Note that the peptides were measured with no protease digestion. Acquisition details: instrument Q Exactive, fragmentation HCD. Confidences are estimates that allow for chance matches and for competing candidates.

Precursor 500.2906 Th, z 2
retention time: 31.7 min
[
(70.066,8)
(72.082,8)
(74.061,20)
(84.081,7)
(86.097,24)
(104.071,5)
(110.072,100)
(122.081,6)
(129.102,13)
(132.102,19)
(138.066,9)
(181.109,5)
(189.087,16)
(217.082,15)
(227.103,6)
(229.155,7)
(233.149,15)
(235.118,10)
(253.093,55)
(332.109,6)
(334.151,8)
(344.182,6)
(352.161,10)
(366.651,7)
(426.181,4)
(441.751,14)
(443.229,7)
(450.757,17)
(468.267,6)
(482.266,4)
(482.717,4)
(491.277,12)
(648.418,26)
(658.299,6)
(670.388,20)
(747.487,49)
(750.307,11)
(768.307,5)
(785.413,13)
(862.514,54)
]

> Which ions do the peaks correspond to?
648.418 [y5], 747.487 [y6 +V], 862.514 [y7 +D], 253.093 [b2 +HD], 352.161 [b3 +V], 441.751 [b7++], 229.155 [y2-NH3], 334.151 [b3-H2O], 72.082 [imm. V], 84.081 [imm. K-NH3], 110.072 [imm. H]

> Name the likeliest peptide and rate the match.
1) HDVFVRKV - 0.99

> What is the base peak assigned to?
Ion: imm. H. m/z: 110.072. Corresponds to the immonium ion of histidine.

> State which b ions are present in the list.
b2, b3 and b7.